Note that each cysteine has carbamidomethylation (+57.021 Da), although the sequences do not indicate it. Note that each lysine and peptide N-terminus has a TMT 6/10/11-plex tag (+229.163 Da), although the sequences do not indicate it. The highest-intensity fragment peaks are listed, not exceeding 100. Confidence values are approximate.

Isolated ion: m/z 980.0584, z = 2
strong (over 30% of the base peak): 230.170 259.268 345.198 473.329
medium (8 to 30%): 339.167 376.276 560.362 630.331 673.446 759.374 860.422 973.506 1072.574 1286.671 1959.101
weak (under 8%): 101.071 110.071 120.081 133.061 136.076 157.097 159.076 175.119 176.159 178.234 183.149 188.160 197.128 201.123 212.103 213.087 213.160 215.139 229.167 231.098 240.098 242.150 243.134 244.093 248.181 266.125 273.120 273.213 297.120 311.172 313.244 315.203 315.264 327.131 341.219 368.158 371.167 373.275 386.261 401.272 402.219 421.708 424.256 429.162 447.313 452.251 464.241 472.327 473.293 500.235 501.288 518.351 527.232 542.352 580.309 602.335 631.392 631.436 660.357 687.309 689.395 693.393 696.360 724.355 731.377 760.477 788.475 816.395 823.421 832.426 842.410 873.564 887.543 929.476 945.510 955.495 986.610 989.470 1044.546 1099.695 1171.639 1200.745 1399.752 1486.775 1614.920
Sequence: N(deam)GVEETLVVDLSPK
Confidence: 99%
Mods: deamidation on N1
Molecular formula: C81[13C]8H149N17[15N]2O29
Calculated mass: 1958.0978 Da
Precursor error: +2.3 ppm
Explained intensity: 55%
Protein: Putative tRNA-binding protein YtpR (ytpR, O34943)
Protein positions: 82-95
Observed mass: 1958.102 Da
Fragment matches: 157.097 internal-GV; 197.128 internal-TL-H2O; 201.123 internal-LS; 213.087 internal-ET-H2O; 213.160 internal-LV; 215.139 internal-TL; 230.170 cleaved tag; 231.098 internal-ET; 345.198 b1; 376.276 y1; 402.219 b2; 473.293 a3; 473.329 y2; 501.288 b3; 542.352 y3-H2O; 560.362 y3; 602.335 a4; 630.331 b4; 673.446 y4; 731.377 a5; 759.374 b5; 788.475 y5; 832.426 a6; 842.410 b6-H2O; 860.422 b6; 887.543 y6; 945.510 a7; 955.495 b7-H2O; 973.506 b7; 986.610 y7; 1072.574 b8; 1099.695 y8; 1171.639 b9; 1200.745 y9; 1286.671 b10; 1399.752 b11; 1486.775 b12; 1614.920 y13; 1959.101 precursor

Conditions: This one is from Bacillus subtilis PY79. Experimental condition: strain: PY79; material: mature spores; extract: high pH reversed-phase peptide fraction; fraction: 2. Digestion enzyme: trypsin. Which instrument? Orbitrap Fusion.